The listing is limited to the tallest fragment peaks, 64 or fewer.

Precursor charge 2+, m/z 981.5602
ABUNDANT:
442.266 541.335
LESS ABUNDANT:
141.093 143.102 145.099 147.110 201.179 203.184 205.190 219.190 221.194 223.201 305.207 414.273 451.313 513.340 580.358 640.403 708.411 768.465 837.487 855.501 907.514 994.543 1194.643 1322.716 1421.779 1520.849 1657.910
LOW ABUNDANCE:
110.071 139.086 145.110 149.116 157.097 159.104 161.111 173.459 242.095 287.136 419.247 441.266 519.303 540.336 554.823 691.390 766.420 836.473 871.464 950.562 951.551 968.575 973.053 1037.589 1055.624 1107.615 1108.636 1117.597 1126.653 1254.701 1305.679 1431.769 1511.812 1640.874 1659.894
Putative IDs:
#1 [+304.2054]-HVVQSISAQQEK[+304.2054]	confident
Intensity explained: 62%
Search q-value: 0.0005
Observed mass: 1961.106 Da
Assigned peaks:
| m/z | ion |
|---|---|
| 451.313 | y1 +K[+304.2054] |
| 580.358 | y2 +E |
| 708.411 | y3 +Q |
| 836.473 | y4 +Q |
| 907.514 | y5 +A |
| 994.543 | y6 +S |
| 1107.615 | y7 +I |
| 1194.643 | y8 +S |
| 1322.716 | y9 +Q |
| 1421.779 | y10 +V |
| 1520.849 | y11 +V |
| 442.266 | b1 +[+304.2054]-H |
| 541.335 | b2 +V |
| 640.403 | b3 +V |
| 768.465 | b4 +Q |
| 855.501 | b5 +S |
| 968.575 | b6 +I |
| 1055.624 | b7 +S |
| 1126.653 | b8 +A |
| 1254.701 | b9 +Q |
| 1511.812 | b11 +QE |
| 691.390 | y3-NH3 |
| 1305.679 | y9-NH3 |
| 837.487 | b5-H2O |
| 950.562 | b6-H2O |
| 951.551 | b6-NH3 |
| 1037.589 | b7-H2O |
| 519.303 | b7-H2O++ |
| 1108.636 | b8-H2O |
| 554.823 | b8-H2O++ |
| 414.273 | a1 |
| 513.340 | a2 |
| 973.053 | p-NH3++ |
| 287.136 | int SAQ |
| 110.071 | Imm-H |

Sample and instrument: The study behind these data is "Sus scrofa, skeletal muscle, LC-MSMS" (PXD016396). Source organism: Sus scrofa domesticus. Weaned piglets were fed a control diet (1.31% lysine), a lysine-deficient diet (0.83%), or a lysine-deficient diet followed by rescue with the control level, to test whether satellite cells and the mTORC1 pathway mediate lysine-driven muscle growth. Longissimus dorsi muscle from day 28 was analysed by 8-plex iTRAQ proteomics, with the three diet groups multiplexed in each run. Sample details: run type: fraction series; strain: Duroc x Landrace x Large White crossbred; material: longissimus dorsi skeletal muscle; multiplexed diets: control (1.31% lysine), lysine deficiency (0.83% lysine), lysine rescue, pooled reference; fraction: 14. Peptides were produced with trypsin as the protease. Measured on Orbitrap Fusion (HCD).